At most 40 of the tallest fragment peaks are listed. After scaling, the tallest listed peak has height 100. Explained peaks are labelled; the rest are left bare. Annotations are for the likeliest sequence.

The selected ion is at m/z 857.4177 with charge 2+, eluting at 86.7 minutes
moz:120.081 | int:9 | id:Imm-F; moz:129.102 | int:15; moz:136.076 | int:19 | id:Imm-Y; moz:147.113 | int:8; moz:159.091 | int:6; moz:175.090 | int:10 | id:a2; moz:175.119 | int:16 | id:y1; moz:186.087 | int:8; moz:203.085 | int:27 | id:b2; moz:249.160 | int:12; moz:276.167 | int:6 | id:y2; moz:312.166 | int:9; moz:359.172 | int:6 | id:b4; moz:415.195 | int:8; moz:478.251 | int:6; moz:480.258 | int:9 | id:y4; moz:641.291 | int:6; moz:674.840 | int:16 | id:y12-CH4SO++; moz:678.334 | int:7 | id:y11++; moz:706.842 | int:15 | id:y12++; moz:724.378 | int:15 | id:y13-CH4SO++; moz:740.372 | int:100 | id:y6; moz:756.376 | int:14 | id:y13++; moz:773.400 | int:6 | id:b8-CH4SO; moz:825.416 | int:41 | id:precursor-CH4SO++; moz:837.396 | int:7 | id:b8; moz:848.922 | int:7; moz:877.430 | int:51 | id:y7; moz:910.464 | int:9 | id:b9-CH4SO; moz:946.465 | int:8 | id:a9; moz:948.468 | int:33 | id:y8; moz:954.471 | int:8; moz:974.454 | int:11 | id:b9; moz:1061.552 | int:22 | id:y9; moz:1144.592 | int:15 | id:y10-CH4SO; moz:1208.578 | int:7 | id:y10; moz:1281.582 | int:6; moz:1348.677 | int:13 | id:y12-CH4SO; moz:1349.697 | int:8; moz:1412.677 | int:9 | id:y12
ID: MAVGFM[Oxidation]LAHPYGFTR
Chance of being right: 99%
Next best: none in contention
Modifications: oxidation on M6 | Chemical formula: C79H116N20O19S2 | Error: +2.4 ppm | Matched intensity: 82% | Bonds covered: 11 of 14 | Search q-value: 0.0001 | Precursor neutral mass: 1712.821 Da | Order taken from the database: M1-A2, P10-Y11, G12-F13

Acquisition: Protease for the digest: trypsin.